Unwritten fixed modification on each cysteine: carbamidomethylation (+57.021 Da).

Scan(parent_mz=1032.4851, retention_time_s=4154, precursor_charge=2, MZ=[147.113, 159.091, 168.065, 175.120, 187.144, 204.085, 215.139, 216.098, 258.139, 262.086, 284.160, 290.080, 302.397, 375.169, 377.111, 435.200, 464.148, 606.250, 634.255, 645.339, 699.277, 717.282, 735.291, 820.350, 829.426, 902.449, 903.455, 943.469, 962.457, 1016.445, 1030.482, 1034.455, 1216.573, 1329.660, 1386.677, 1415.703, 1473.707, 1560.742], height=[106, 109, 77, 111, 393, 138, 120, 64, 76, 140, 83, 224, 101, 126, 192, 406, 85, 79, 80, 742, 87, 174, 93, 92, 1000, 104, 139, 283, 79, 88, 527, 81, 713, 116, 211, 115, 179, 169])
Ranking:
* TICESSGIWSNPSPICQK - secure
Modified residues: only the fixed ones
Molecular formula: C87H138N24O30S2
Calculated monoisotopic mass: 2062.9452 Da
Precursor error: +5.1 ppm
Intensity explained: 80%
Backbone bonds with an ion: 13 of 17
Protein: L-selectin (SELL, P14151)
Peak annotations: 147.113: y_1, 159.091: immonium W, 187.144: a_2, 215.139: b_2, 262.086: internal CE-CO, 290.080: internal CE, 375.169: b_3, 377.111: internal CES, 435.200: y_3, 645.339: y_5, 717.282: b_7-H2O, 735.291: b_7, 829.426: y_7, 943.469: y_8, 1016.445: b_9-H2O, 1030.482: y_9, 1034.455: b_9, 1216.573: y_10, 1329.660: y_11, 1386.677: y_12, 1473.707: y_13, 1560.742: y_14

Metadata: Taxonomy: Homo sapiens. Proteolysis: trypsin. The measurements were made on Q Exactive HF.